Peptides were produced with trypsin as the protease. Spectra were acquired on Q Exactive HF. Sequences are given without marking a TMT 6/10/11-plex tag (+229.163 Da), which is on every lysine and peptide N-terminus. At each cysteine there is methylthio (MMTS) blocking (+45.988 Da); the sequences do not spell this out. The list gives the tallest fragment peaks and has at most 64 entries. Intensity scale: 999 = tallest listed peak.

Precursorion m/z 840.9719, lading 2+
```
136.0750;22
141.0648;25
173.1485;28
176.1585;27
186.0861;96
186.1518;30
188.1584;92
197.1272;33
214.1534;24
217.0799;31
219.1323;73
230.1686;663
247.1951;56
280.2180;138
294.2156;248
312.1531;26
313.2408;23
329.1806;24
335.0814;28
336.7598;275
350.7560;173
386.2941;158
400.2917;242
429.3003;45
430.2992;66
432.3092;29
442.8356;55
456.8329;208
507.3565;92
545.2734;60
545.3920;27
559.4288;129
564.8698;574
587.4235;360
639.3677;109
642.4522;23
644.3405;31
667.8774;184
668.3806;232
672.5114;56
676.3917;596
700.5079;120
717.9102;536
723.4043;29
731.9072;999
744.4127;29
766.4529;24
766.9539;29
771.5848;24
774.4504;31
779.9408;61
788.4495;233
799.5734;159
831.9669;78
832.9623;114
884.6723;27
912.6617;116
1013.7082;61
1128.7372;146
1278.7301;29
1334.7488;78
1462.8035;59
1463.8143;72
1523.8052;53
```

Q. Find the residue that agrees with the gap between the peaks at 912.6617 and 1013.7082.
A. A residue mass of 101.0477, that of threonine (T), matches the observed gap of 101.0465.

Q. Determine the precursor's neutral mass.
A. 1679.929 Da, i.e. (m/z − 1.00728) × 2.

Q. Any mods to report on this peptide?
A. The answer is no.

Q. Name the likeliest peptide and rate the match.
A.
- KIVITDCGQLS - high, 99%

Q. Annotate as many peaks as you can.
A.
ion	m/z
internal GQ	186.0861
internal TD	217.0799
y2	219.1323
tag ion	230.1686
y3-H2O	329.1806
internal CGQ	335.0814
b5²⁺	507.3565
a1	559.4288
b6²⁺	564.8698
b1	587.4235
b7²⁺	639.3677
b8²⁺	667.8774
b8²⁺ M+1	668.3806
a2	672.5114
b2	700.5079
b9²⁺	731.9072
a3	771.5848
b10-NH3²⁺	779.9408
b10²⁺	788.4495
b3	799.5734
prec-H2O²⁺	831.9669
b4	912.6617
b5	1013.7082
b6	1128.7372
b8	1334.7488
b9	1462.8035
b9 M+1	1463.8143

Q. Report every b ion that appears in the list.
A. b1, b2, b3, b4, b5, b6, b7, b8, b9 and b10.

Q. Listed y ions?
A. y2.

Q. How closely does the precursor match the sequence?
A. The error is -3.8 ppm relative to the theoretical m/z of 840.9751.